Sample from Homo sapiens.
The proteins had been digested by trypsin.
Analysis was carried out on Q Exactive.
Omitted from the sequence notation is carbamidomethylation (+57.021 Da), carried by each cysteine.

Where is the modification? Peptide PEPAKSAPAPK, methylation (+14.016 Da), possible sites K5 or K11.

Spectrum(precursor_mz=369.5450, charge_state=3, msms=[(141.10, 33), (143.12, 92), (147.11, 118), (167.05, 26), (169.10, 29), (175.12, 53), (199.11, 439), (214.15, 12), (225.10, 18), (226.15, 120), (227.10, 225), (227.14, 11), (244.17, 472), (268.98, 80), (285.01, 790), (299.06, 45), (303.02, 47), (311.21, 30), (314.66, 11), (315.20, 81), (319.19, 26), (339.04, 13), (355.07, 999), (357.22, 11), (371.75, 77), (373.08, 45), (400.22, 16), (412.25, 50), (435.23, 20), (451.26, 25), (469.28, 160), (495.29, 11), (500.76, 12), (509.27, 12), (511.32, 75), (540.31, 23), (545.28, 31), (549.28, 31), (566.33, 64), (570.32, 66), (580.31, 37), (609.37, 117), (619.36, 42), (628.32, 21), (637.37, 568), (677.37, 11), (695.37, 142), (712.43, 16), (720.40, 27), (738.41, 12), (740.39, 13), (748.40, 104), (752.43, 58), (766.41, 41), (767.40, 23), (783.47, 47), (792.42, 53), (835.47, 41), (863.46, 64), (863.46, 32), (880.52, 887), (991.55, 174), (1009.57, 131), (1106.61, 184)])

ion(s): y(1) at 147.11, y(2) at 244.17 and b(7) at 695.37 | fits: K5 | does not fit: K11. Site = K5; peptide = PEPAK[Methyl]SAPAPK.

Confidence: highly likely
Peak assignments: y(1) at 147.11 | y(2) at 244.17 | y(3) at 315.20 | y(4) at 412.25 | y(6) at 570.32 | y(7) at 712.43 | y(8) at 783.47 | y(9) at 880.52 | y(10) at 1009.57 | b(2) at 227.10 | b(7) at 695.37 | b(8) at 792.42 | b(9) at 863.46 | y(2)-H2O at 226.15 | y(2)-NH3 at 227.14 | y(10)-H2O at 991.55 | a(2) at 199.11 | a(9) at 835.47 | p at 1106.61 | PA-CO internal at 141.10 | PA internal at 169.10 | AK[Methyl] internal at 214.15 | PAK[Methyl] internal at 311.21 | PAK[Methyl]SA internal at 469.28 | PAK[Methyl]SAP internal at 566.33